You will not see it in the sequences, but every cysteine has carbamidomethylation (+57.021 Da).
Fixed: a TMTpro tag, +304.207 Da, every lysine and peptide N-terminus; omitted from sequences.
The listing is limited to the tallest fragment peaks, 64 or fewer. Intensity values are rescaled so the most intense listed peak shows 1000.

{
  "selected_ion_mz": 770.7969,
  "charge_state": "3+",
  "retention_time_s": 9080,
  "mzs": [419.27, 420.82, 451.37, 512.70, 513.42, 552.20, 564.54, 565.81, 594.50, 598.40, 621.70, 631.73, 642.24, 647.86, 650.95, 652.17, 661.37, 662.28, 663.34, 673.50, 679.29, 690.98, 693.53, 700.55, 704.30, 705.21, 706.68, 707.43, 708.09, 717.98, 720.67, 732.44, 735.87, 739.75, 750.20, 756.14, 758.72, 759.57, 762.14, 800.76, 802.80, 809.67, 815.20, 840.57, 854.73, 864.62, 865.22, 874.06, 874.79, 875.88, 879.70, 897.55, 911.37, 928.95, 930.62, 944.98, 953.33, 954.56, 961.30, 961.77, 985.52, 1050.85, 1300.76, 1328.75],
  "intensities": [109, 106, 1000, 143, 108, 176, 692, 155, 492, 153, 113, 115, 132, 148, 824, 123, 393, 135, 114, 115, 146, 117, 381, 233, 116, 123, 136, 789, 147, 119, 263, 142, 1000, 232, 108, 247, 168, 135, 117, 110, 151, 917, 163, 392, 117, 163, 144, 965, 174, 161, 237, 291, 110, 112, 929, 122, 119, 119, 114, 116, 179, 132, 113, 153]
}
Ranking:
- NPPNLALYLLGFELK: secure
Modified residues: only the fixed ones
Formula: C98[13C]14H178N20[15N]4O27
Monoisotopic mass: 2309.3644 Da
Bonds covered: 8 of 14
Protein's organism: Mus musculus
Observed mass: 2309.369 Da
Stretches of unproven order: P2-A6, L7-Y8, G11-F12
Annotated peaks:
* 451.37 = y1+
* 564.54 = y2+
* 693.53 = y3+
* 897.55 = y5+
* 700.55 = y9++
* 419.27 = b1+
* 594.50 = b8++
* 1300.76 = b9+
* 650.95 = b9++
* 707.43 = b10++
* 809.67 = b12++
* 874.06 = b13++
* 930.62 = b14++
* 865.22 = b13-H2O++
* 420.82 = y4++ or b5++
* 735.87 = y10++ or b11++
* 840.57 = y4+ or b5+

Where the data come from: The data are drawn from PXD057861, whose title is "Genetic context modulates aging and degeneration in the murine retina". The sample was prepared from Mus musculus. Conditions of this sample: material: retina; mixed conditions: nine mouse strains at 4, 12 and 18 months, both sexes, plus pooled carrier channel. Digestion was done with trypsin. Data were collected with CID fragmentation on Orbitrap Eclipse. Fragment m/z values are accurate only to about 0.5.